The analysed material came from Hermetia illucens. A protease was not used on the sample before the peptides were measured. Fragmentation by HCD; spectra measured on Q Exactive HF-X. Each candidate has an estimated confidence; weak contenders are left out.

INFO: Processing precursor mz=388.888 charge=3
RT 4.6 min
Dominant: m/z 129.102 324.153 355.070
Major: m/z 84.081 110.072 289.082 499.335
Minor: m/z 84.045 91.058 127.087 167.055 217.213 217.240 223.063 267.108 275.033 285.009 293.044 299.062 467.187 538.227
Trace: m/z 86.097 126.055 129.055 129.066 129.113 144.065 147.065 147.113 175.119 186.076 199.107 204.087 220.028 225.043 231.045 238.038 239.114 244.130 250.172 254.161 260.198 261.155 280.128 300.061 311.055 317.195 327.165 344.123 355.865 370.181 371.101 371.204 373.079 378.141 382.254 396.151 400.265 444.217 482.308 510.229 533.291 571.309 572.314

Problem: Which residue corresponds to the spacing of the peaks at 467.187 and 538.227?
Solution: The match is alanine (A): gap 71.040, residue mass 71.037.

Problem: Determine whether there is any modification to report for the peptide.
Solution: Negative.

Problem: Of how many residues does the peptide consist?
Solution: The peptide has 10 residues.

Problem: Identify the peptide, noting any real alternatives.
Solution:
1) HEEAAKPRKV (high)

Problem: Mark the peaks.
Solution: {"y(4)": 499.335, "Imm-K-NH3": 84.081, "Imm-H": 110.072, "Imm-E-H2O": 84.045, "b(4)": 467.187, "b(2)": 267.108, "b(5)": 538.227, "b(3)": 396.151, "y(4)++": 250.172, "b(3)-H2O": 378.141, "a(5)": 510.229, "Imm-R": 129.113, "y(4)-NH3": 482.308, "a(2)": 239.114}

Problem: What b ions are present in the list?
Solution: b2, b3, b4 and b5.

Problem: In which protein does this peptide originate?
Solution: Basement membrane-specific heparan sulfate proteoglycan core protein (HERILL_LOCUS9420, A0A7R8UVH4), residues 144 to 153.

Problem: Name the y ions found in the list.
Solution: y4.

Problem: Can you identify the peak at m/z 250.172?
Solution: That peak, m/z 250.172, is y(4)++: the last 4 residues (PRKV), charge 2+.